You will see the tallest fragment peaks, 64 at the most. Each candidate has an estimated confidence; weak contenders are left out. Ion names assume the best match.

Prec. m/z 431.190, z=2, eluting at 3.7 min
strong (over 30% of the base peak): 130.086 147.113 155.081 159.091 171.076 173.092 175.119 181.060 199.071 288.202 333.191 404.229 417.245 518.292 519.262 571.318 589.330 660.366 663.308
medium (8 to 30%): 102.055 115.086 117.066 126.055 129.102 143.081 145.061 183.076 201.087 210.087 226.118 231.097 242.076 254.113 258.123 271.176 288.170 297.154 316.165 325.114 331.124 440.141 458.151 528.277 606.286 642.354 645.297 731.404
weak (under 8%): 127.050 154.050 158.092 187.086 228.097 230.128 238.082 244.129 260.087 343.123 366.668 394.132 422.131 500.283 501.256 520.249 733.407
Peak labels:
y1 +K: 147.113
y2 +W: 333.191
y3 +A: 404.229
y5 +DS: 606.286
y6 +G: 663.308
b2 +[-17.0265]-QS: 199.071
b5 +GDS: 458.151
y1-18: 129.102
y1-17: 130.086
y2-17: 316.165
y6-18: 645.297
y7-18(2+): 366.668
b2-18: 181.060
b3-18: 238.082
b5-18: 440.141
a2: 171.076
a3: 228.097
internal SGD-18: 242.076
internal SGD: 260.087
internal GDSA: 331.124
imm. W: 159.091
First choice: [-17.0265]-QSGDSAWK [fairly high]
PTMs: cyclisation to pyroglutamate on the N-terminus
Backbone bonds with an ion: 5 of 7
Observed mass: 860.365 Da

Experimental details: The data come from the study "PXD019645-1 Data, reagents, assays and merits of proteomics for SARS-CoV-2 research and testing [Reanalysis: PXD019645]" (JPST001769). The sample was digested using trypsin. Spectra were acquired on Orbitrap Fusion Lumos.